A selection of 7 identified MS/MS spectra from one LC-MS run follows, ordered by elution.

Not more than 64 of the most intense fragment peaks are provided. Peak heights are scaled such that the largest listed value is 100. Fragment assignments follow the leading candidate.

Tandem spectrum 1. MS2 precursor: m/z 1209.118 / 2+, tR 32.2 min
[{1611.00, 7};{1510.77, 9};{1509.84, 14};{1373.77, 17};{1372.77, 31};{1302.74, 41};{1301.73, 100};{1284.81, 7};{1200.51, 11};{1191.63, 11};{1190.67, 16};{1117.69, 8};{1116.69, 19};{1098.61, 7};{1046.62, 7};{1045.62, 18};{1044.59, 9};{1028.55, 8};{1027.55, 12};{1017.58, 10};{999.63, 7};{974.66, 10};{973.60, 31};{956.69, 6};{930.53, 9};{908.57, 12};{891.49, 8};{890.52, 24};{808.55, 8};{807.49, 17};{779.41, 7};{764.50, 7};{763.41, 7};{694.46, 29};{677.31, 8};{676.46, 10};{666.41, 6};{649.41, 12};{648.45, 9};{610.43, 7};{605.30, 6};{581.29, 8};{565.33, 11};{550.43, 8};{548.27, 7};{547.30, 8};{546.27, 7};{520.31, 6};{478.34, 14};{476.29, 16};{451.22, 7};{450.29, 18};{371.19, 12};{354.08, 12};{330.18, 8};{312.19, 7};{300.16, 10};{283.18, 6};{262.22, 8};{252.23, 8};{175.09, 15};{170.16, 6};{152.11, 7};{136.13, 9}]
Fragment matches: y1 = 175.09 | y2 = 262.22 | y4 = 476.29 | y5 = 605.30 | y9 = 973.60 | y10 = 1044.59 | y12 = 1301.73 | y13 = 1372.77 | y14 = 1509.84 | y15 = 1611.00 | b4 = 478.34 | b5 = 565.33 | b6 = 694.46 | b7 = 807.49 | b8 = 908.57 | b9 = 1045.62 | b10 = 1116.69 | b12 = 1373.77 | y9-NH3 = 956.69 | y12-NH3 = 1284.81 | b5-H2O = 547.30 | b6-H2O = 676.46 | b8-H2O = 890.52 | b10-H2O = 1098.61 | a4 = 450.29 | a6 = 666.41 | a7 = 779.41 | a9 = 1017.58 | b9-H2O or y10-NH3 = 1027.55 | prec-H2O^2+ = 1200.51 | b7 isotope = 808.55 | y9 isotope = 974.66 | b9 isotope = 1046.62 | b10 isotope = 1117.69 | y12 isotope = 1302.74 | y14 isotope = 1510.77
Proposed peptide: LLNHSELTHAPC(+57.02)APGTLETLSR (confident)
Modifications: carbamidomethylation on C12; Calculated monoisotopic mass: 2416.2169 Da; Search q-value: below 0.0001

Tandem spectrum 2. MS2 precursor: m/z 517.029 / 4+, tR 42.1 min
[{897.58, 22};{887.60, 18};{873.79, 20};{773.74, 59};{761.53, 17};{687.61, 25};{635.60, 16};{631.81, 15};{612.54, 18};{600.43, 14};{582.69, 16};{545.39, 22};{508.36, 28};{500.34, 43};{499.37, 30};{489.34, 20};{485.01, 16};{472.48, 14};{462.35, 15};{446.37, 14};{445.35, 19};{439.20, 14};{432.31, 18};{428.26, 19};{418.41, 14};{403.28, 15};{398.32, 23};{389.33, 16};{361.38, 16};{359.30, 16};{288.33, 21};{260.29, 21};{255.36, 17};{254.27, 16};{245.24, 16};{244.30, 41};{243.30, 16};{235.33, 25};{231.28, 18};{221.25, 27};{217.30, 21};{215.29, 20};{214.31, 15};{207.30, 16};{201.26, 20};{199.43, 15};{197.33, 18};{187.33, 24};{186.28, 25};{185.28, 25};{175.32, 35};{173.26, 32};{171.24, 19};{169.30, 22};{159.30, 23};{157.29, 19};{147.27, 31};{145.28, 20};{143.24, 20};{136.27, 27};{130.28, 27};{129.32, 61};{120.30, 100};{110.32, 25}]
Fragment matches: y1 = 147.27 | y2 = 260.29 | y6 = 761.53 | y10^2+ = 612.54 | y13^2+ = 773.74 | y15^2+ = 873.79 | b2 = 173.26 | y1-H2O = 129.32 | y2-NH3 = 243.30 | b4-H2O = 389.33 | a2 = 145.28 | immonium H = 110.32 | immonium F = 120.30
Proposed peptide: ATFSLGKHPHVELC(+57.02)DLLK (confident)
Modifications: carbamidomethylation on C14; Calculated monoisotopic mass: 2064.0826 Da; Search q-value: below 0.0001

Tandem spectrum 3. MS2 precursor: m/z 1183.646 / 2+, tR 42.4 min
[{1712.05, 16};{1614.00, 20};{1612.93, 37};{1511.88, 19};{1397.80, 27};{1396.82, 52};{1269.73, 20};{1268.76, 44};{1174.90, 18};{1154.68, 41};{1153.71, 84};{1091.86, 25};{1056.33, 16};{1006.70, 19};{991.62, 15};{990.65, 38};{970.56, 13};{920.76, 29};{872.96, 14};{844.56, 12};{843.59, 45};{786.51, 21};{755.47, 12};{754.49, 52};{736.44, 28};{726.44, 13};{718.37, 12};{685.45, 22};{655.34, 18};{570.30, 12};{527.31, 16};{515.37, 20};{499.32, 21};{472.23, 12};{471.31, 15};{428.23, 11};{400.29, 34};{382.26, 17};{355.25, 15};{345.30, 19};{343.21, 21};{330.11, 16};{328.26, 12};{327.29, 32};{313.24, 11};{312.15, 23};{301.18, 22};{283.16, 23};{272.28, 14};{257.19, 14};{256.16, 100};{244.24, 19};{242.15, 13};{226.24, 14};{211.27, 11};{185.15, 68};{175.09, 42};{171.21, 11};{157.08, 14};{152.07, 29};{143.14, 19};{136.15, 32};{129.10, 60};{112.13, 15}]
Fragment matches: y1 = 175.09 | y3 = 345.30 | y5 = 515.37 | y7 = 685.45 | y8 = 786.51 | y9 = 843.59 | y10 = 990.65 | y11 = 1153.71 | y12 = 1268.76 | y13 = 1396.82 | y14 = 1511.88 | y15 = 1612.93 | y16 = 1712.05 | y17^2+ = 920.76 | y19^2+ = 1006.70 | y20^2+ = 1056.33 | y21^2+ = 1091.86 | b2 = 185.15 | b3 = 256.16 | b4 = 355.25 | b6 = 527.31 | b7 = 655.34 | b8 = 754.49 | b10 = 970.56 | b8-H2O = 736.44 | a6 = 499.32 | a8 = 726.44 | y1-H2O or a2 = 157.08 | y3-H2O or a4 = 327.29 | prec-H2O^2+ = 1174.90 | immonium Y = 136.15 | b8 isotope = 755.47 | y9 isotope = 844.56 | y10 isotope = 991.62 | y11 isotope = 1154.68 | y12 isotope = 1269.73 | y13 isotope = 1397.80 | y15 isotope = 1614.00
Proposed peptide: LAAVGDKVTDKDYFGTGLGIAVR (confident)
Modifications: none; Calculated monoisotopic mass: 2365.2642 Da; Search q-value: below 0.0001

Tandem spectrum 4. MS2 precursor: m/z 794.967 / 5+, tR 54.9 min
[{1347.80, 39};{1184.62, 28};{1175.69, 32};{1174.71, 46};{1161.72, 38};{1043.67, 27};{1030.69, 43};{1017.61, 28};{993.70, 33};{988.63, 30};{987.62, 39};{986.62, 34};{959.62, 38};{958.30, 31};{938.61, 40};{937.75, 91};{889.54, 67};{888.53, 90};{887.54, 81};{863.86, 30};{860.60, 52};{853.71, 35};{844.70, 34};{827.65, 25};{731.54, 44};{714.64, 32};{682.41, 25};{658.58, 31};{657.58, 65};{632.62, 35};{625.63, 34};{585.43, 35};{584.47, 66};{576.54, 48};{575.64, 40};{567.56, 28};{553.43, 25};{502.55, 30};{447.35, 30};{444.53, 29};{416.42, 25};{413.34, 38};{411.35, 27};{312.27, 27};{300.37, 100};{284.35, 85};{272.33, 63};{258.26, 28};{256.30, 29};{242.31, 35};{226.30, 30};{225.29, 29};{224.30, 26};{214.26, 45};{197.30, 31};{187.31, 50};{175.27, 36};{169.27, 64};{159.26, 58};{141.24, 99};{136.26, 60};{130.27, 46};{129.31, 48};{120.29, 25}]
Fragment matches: y5 = 682.41 | y10 = 1184.62 | b2 = 225.29 | b3 = 411.35 | b8 = 1017.61 | b11^2+ = 657.58 | b14^2+ = 863.86 | immonium Y = 136.26 | immonium W = 159.26
Proposed peptide: HSWYKDEAPQAPWEGTTIPAYDGWSDDGKYSWVK (fairly confident)
Modifications: none; Calculated monoisotopic mass: 3969.7911 Da; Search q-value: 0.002

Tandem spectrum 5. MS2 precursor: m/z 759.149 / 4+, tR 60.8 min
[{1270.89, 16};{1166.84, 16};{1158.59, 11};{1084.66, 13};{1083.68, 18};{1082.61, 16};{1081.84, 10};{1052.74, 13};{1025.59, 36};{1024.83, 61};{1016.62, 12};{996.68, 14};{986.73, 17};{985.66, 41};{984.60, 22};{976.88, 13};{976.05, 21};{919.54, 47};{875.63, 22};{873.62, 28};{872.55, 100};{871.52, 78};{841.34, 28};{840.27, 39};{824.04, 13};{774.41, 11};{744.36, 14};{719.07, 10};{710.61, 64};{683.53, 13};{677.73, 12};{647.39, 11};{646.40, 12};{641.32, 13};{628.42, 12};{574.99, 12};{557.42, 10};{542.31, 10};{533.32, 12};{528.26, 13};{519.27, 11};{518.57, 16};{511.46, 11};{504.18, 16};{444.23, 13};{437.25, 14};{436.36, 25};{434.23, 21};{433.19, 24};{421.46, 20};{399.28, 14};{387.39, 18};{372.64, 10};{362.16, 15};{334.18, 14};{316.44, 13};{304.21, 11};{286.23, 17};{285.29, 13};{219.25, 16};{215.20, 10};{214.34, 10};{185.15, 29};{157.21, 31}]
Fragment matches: y2 = 304.21 | y3 = 433.19 | y6 = 744.36 | y7^2+ = 421.46 | y12^2+ = 710.61 | y15^2+ = 840.27 | y16^2+ = 875.63 | y18^2+ = 976.05 | y19^2+ = 1024.83 | y20^2+ = 1081.84 | y22^2+ = 1166.84 | b2 = 185.15 | b3 = 316.44 | b4 = 387.39 | b9 = 872.55 | b11 = 1083.68 | a2 or y1-H2O = 157.21 | b9 isotope = 873.62 | b11 isotope = 1084.66
Proposed peptide: AIMASDLGLNPNSAGSDIRVPLPPLTEER (confident)
Modifications: none; Calculated monoisotopic mass: 3032.5601 Da; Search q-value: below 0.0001

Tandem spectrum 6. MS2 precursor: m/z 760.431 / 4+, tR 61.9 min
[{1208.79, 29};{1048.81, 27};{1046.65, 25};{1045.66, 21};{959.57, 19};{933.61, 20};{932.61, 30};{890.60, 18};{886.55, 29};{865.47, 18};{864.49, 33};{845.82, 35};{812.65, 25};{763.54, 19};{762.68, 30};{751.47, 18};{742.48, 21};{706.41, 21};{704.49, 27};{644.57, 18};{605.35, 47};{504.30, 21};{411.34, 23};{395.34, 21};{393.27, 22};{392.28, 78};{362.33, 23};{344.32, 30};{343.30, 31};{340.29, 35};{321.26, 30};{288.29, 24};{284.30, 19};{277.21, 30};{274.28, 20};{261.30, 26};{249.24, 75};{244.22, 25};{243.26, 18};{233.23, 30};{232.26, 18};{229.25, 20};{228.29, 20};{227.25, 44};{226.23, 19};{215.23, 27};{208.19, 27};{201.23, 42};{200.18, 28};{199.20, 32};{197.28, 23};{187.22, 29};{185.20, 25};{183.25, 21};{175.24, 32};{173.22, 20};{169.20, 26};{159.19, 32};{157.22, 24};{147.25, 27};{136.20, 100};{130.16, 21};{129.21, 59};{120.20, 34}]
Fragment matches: y1 = 147.25 | y3 = 343.30 | y11 = 1208.79 | y13^2+ = 704.49 | y23^3+ = 845.82 | b2 = 277.21 | b3 = 392.28 | y1-H2O = 129.21 | y2-NH3 = 229.25 | a2 = 249.24 | immonium F = 120.20 | immonium Y = 136.20 | b3 isotope = 393.27
Proposed peptide: YIDIPELVANVKFEAKPANQLLTQPVK (fairly confident)
Modifications: none; Calculated monoisotopic mass: 3037.6852 Da; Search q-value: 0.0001

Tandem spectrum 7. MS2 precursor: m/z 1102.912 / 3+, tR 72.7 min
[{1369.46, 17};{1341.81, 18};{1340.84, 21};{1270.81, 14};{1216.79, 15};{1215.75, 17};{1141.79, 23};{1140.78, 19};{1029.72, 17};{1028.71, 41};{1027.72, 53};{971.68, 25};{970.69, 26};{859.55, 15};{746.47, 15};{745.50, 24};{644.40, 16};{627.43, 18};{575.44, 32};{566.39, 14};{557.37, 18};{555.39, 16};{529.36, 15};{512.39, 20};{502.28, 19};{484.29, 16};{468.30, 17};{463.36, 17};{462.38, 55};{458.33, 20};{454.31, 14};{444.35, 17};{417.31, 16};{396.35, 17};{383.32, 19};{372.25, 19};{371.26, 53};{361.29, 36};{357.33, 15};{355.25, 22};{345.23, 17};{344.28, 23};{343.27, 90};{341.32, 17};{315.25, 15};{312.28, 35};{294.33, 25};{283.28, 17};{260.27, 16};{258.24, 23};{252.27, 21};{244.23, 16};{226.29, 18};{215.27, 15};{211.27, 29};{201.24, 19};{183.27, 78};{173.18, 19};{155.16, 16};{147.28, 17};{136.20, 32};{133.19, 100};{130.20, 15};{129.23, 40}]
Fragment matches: y1 = 147.28 | y2 = 260.27 | y3 = 361.29 | y4 = 462.38 | y5 = 575.44 | y7 = 745.50 | y9 = 970.69 | y10 = 1027.72 | y11 = 1140.78 | y13 = 1340.84 | b2 = 201.24 | b4 = 458.33 | y1-H2O = 129.23 | y4-H2O = 444.35 | b2-H2O = 183.27 | a2 = 173.18 | a6 = 644.40 | b3-H2O or y3-H2O = 343.27 | immonium Y = 136.20 | y4 isotope = 463.36 | y7 isotope = 746.47 | y10 isotope = 1028.71 | y13 isotope = 1341.81
Proposed peptide: LSC(+57.02)PITAEDTSGTLYDKLAELGPQGLITTLK at M+1 (fairly confident)
Modifications: carbamidomethylation on C3; Calculated monoisotopic mass: 3304.7112 Da

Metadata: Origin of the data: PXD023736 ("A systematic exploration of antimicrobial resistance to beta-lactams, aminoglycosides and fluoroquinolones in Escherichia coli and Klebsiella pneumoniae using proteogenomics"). Origin (species): Escherichia coli. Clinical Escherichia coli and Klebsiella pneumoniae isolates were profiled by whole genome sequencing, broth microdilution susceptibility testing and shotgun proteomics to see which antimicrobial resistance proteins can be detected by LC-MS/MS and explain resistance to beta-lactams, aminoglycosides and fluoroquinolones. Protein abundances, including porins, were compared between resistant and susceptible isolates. Recorded for this sample: material: cell pellet; medium: Mueller-Hinton II broth; time: overnight culture. The sample was digested using trypsin. Setup: Orbitrap Fusion Lumos, HCD. Low-resolution MS/MS; allow 0.5 m/z on fragment masses.